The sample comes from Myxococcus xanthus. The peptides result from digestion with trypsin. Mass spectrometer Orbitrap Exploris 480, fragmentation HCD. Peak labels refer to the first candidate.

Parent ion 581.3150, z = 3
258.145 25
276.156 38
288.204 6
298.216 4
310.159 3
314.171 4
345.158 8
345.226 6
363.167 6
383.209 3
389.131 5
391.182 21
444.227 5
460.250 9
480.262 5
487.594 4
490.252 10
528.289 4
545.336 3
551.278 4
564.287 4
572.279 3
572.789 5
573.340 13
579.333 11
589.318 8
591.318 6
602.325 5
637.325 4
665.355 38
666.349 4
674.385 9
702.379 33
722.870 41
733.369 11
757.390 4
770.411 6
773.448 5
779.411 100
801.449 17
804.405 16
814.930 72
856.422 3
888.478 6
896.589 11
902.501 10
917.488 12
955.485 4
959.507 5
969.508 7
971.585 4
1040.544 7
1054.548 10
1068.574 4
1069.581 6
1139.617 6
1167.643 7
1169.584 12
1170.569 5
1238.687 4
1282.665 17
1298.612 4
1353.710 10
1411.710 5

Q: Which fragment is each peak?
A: 276.156 (y(2) +EK) | 391.182 (y(3) +D) | 490.252 (y(4) +V) | 589.318 (y(5) +V) | 971.585 (y(8) +RLI) | 579.333 (y(10)(2+) +AD) | 665.355 (y(12)(2+) +GD) | 722.870 (y(13)(2+) +D) | 779.411 (y(14)(2+) +L) | 814.930 (y(15)(2+) +A) | 298.216 (b(3) +IAL) | 1040.544 (b(10)) | 258.145 (y(2)-18) | 1069.581 (y(9)-17) | 770.411 (y(14)-18(2+)) | 314.171 (internal-VVD)

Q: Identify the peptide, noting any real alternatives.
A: IALDGDADRLIVVDEK (confidence 0.99)

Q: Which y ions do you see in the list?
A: y2, y3, y4, y5, y8, y10, y12, y13, y14 and y15.

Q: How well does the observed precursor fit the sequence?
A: Theory gives m/z 581.3159; the error is then -1.5 ppm.

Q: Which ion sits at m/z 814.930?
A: m/z 814.930 = y(15)(2+); the last 15 residues (ALDGDADRLIVVDEK), charge 2+.